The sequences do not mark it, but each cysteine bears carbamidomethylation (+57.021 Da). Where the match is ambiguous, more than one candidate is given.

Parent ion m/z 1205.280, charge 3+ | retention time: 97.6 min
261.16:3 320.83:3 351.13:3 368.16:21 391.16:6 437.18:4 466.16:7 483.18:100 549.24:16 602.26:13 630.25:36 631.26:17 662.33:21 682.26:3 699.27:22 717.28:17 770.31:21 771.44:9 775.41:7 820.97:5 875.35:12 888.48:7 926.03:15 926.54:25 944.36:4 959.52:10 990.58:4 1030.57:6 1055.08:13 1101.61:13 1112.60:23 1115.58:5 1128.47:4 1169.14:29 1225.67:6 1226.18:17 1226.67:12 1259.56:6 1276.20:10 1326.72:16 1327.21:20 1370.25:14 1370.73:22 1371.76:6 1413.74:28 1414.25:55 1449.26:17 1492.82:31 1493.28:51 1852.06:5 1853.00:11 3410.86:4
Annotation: y2 261.16, y4 549.24, y5 662.33, y6 775.41, y8 959.52, y9 1030.57, y10 1101.61, y14++ 771.44, y15++ 820.97, y17++ 926.03, y19++ 1055.08, y20++ 1112.60, y21++ 1169.14, y22++ 1225.67, y23++ 1276.20, y24++ 1326.72, y25++ 1370.25, y26++ 1413.74, y27++ 1449.26, b3 368.16, b4 483.18, b5 630.25, b6 717.28, b8 875.35, b3-NH3 351.13, b4-NH3 466.16, b6-H2O 699.27, b7-H2O 770.31, b9-H2O 944.36, b12-H2O 1259.56, a5 602.26, QDF internal 391.16, y17++ 13C 926.54, y26++ 13C 1414.25
Top candidate: [Gln->pyro-Glu]-QQQDFSASSTTILDEEPIVNRGLAAALLLCQNK
Confidence in the match: 99%
Modifications: cyclisation to pyroglutamate on the N-terminus | Molecular formula: C155H253N43O54S | Theoretical neutral mass: 3612.8094 Da | Matched intensity: 73% | Cleavages seen: 22 of 32 | Species: Homo sapiens | Order not fixed by the main ion series: Q1-Q3, P17-I18, N20-L23, A26-L27, C30-Q31, N32-K33

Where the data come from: The sample comes from Homo sapiens. Digest: trypsin. Fragment ions were generated by HCD.